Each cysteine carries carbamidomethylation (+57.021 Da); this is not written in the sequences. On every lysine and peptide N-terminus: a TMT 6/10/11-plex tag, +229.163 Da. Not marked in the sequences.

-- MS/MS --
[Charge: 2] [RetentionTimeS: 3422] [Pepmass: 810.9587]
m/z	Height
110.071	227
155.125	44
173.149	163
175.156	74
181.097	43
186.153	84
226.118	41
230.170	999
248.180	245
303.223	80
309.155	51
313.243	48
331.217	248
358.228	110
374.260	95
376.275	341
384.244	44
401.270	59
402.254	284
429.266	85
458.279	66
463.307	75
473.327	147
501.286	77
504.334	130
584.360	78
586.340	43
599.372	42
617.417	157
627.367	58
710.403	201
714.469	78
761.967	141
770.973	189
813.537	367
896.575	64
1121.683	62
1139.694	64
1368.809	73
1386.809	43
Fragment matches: y1 (376.275) | y2 (504.334) | y3 (617.417) | y5 (813.537) | b1 (331.217) | b2 (402.254) | b4 (627.367) | y6-H3PO4 (896.575) | y8-H3PO4 (1121.683) | b2-H2O (384.244) | b5-H3PO4 (710.403) | a1 (303.223) | a2 (374.260) | a4 (599.372) | precursor-H3PO4++ (761.967) | internal-PQ (226.118) | tag ion (230.170)
Likeliest peptide: TAPQT[+79.9663]PVLQK
Estimated probability: 99%
Other possibilities: -
Modifications: phosphorylation on T5; Bonds covered: 7 of 9; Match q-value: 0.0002; From protein: Myosin light chain kinase, smooth muscle (MYLK, Q15746); Protein positions: 331-340; Taxon: Homo sapiens; Residues the ladder does not order: P3-Q4, P6-V7

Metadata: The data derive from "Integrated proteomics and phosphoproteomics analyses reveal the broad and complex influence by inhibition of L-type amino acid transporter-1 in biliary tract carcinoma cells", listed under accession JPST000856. The analysed material came from Homo sapiens. Experimental condition: strain: HuCCT1; material: biliary tract cancer cells; extract: IMAC phosphopeptide enrichment. The proteins had been digested by trypsin. MS/MS acquired on Q Exactive.